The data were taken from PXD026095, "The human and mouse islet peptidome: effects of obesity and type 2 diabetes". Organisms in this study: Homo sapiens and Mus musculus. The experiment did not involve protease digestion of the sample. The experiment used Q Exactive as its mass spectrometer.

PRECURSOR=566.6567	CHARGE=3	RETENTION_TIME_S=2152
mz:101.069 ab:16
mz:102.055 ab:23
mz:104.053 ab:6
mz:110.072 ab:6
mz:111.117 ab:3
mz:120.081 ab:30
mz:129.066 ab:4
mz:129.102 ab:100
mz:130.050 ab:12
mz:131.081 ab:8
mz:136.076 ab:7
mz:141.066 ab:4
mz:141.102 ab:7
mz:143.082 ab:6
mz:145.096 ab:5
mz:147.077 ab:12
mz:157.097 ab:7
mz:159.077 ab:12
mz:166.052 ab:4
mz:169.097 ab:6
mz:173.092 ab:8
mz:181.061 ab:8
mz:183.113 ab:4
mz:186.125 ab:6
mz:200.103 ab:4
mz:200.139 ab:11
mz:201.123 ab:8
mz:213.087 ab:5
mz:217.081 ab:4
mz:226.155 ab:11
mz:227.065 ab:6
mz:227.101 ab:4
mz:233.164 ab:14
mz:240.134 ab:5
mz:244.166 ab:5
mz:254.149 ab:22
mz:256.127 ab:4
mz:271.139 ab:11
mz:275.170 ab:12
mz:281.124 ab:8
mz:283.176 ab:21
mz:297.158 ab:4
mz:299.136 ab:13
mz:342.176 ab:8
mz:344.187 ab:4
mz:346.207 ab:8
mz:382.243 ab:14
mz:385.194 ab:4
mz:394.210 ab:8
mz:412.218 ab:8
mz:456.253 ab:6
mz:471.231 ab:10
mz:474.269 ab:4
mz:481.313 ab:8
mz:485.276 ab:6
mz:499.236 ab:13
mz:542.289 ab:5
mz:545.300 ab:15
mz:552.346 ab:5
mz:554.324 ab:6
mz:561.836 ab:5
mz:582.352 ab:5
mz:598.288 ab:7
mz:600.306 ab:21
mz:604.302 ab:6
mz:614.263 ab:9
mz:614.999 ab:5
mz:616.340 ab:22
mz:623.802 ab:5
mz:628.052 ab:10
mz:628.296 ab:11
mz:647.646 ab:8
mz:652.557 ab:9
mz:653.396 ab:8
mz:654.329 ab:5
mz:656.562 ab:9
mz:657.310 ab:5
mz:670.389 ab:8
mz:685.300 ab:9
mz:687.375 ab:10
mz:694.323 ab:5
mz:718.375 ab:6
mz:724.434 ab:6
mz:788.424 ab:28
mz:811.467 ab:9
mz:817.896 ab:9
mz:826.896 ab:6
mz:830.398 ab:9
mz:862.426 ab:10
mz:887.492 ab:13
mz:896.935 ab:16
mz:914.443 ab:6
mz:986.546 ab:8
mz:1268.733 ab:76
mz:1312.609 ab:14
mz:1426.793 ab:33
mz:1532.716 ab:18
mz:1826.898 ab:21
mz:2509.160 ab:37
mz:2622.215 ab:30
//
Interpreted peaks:
147.077 → y1 +Q
275.170 → y2 +K
346.207 → y3 +A
474.269 → y4 +Q
545.300 → y5 +A
616.340 → y6 +A
687.375 → y7 +A
344.187 → y7++
788.424 → y8 +T
887.492 → y9 +V
986.546 → y10 +V
1268.733 → y13 +PGK
670.389 → y14++ +A
1426.793 → y15 +S
159.077 → b2 +GT
811.467 → b9
129.066 → y1-H2O
130.050 → y1-NH3
456.253 → y4-H2O
485.276 → y10-NH3++
141.066 → b2-H2O
254.149 → b3-H2O
412.218 → b5-H2O
131.081 → a2
244.166 → a3
256.127 → internal-SAP
271.139 → internal-AAQ
283.176 → internal-PGK
342.176 → internal-AAAQ
382.243 → internal-PGKV
481.313 → internal-PGKVV
101.069 → imm. Q
What it could be:
1. GTISAPGKVVTAAAQAKQ [very strong, 99%]
Modifications: none
Molecular formula: C73H128N22O24
Precursor error: +0.6 ppm
Explained intensity: 38%
Cleavages seen: 14 of 17
Species: Homo sapiens
Stretches of unproven order: G1-T2, P6-K8